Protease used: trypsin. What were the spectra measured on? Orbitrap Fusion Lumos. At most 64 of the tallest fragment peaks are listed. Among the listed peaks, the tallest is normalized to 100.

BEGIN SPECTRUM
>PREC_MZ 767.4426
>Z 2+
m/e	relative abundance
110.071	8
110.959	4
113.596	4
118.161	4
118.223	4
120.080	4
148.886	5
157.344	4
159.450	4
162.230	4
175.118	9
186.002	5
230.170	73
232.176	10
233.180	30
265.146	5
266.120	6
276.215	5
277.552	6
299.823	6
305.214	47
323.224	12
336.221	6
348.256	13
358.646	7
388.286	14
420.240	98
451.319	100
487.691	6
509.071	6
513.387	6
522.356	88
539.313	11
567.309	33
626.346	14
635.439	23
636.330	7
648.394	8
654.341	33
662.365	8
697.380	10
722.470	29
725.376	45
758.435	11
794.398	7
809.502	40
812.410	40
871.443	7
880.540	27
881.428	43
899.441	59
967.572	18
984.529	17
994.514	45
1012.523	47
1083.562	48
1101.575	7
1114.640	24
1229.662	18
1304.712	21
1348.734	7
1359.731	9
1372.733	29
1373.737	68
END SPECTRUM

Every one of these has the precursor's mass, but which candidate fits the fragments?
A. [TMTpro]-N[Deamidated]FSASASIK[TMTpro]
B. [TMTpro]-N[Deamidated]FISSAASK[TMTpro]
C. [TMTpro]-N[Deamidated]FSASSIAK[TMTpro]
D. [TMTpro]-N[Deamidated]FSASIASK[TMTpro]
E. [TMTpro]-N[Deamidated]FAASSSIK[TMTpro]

Final answer: C, [TMTpro]-N[Deamidated]FSASSIAK[TMTpro].

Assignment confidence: 0.99
Peaks accounted for: imm F (120.08), whole tag (305.21), b1+ (420.24), y1+ (451.32), y2+ (522.36), a2+ (539.31), b2+ (567.31), a3+ (626.35), y3+ (635.44), b3-H2O+ (636.33), b3+ (654.34), a4+ (697.38), y4+ (722.47), b4+ (725.38), p-H2O++ (758.44), b5-H2O+ (794.40), y5+ (809.50), b5+ (812.41), a6+ (871.44), y6+ (880.54), b6-H2O+ (881.43), b6+ (899.44), y7+ (967.57), a7+ (984.53), b7-H2O+ (994.51), b7+ (1012.52), b8+ (1083.56), y8+ (1114.64)